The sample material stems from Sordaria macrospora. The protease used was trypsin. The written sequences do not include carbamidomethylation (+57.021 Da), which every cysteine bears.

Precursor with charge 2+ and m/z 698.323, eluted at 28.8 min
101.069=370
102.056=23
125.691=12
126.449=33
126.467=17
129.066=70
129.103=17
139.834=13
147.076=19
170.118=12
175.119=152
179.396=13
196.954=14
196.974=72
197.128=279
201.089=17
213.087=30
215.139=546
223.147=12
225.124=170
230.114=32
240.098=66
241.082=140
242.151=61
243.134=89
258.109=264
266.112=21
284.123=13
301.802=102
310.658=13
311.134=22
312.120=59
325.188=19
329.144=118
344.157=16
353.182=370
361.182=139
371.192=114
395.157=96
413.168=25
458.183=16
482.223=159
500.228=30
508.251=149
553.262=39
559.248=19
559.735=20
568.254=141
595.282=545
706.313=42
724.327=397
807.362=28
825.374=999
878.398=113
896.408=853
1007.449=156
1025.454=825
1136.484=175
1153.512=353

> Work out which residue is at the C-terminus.
R, that is, arginine.

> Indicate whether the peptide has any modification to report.
None to report.

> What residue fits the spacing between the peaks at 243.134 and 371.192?
Difference 128.058, in line with glutamine (Q) (residue mass 128.059).

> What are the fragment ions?
y1 +R (175.119) | y3 +GE (361.182) | y4 +F (508.251) | y5 +S (595.282) | y6 +E (724.327) | y7 +T (825.374) | y8 +A (896.408) | y9 +E (1025.454) | y10 +Q (1153.512) | b2 +EI (243.134) | b3 +Q (371.192) | y3-NH3 (344.157) | y6-H2O (706.313) | y7-H2O (807.362) | y8-H2O (878.398) | y9-H2O (1007.449) | y10-NH3 (1136.484) | y10-H2O²⁺ (568.254) | b2-H2O (225.124) | b3-H2O (353.182) | b4-H2O (482.223) | b5-H2O (553.262) | a1 (102.056) | a2 (215.139) | internal-QE-CO (230.114) | internal-QE-H2O (240.098) | internal-IQ (242.151) | internal-QE (258.109) | internal-QEA-H2O (311.134) | internal-QEA (329.144) | Q immonium (101.069)

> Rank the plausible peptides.
EIQEATESFGER
Assignment confidence: 99%
Alternative assignments: nothing close